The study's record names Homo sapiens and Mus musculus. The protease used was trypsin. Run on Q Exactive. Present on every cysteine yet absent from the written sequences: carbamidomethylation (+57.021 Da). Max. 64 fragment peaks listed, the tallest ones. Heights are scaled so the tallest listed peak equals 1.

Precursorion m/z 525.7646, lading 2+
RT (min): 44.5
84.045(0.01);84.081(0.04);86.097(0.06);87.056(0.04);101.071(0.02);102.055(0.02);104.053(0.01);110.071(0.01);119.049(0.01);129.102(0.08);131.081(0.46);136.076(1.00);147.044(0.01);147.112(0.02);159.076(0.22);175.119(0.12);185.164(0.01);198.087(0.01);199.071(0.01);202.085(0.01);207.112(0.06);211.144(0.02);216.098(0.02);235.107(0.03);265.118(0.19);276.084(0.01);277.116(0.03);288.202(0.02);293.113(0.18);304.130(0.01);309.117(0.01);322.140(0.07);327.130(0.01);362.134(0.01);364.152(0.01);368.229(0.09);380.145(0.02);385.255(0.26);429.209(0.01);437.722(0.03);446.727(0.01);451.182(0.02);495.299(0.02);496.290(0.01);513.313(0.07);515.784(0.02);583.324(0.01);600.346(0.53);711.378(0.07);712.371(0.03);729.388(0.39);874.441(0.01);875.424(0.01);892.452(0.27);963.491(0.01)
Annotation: 84.045 = imm. E-H2O; 86.097 = imm. L/I; 101.071 = imm. Q; 102.055 = imm. E; 131.081 = a2; 136.076 = imm. Y; 159.076 = b2; 175.119 = y1; 198.087 = int. SQ-H2O; 207.112 = int. AY-CO; 211.144 = int. PI; 216.098 = int. SQ; 235.107 = int. AY; 265.118 = int. YE-CO; 288.202 = y2; 293.113 = int. YE; 304.130 = b3-H2O; 322.140 = b3; 362.134 = int. YES-H2O; 364.152 = int. AYE; 368.229 = y3-NH3; 380.145 = int. YES; 385.255 = y3; 437.722 = y7-H2O++; 446.727 = y7++; 451.182 = b4; 495.299 = y4-H2O; 496.290 = y4-NH3; 513.313 = y4; 583.324 = y5-NH3; 600.346 = y5; 711.378 = y6-H2O; 729.388 = y6; 874.441 = y7-H2O; 875.424 = y7-NH3; 892.452 = y7; 963.491 = y8
Match: SAYESQPIR (0.99)
Modified residues: none; Elemental formula: C45H71N13O16; Intensity explained: 92%; Backbone bonds with an ion: 8 of 8; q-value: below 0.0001; Protein: Small ribosomal subunit protein mS39 (PTCD3, Q96EY7); Protein positions: 557-565; Taxon: Homo sapiens; Precursor neutral mass: 1049.515 Da; Residues whose order the peaks leave open: none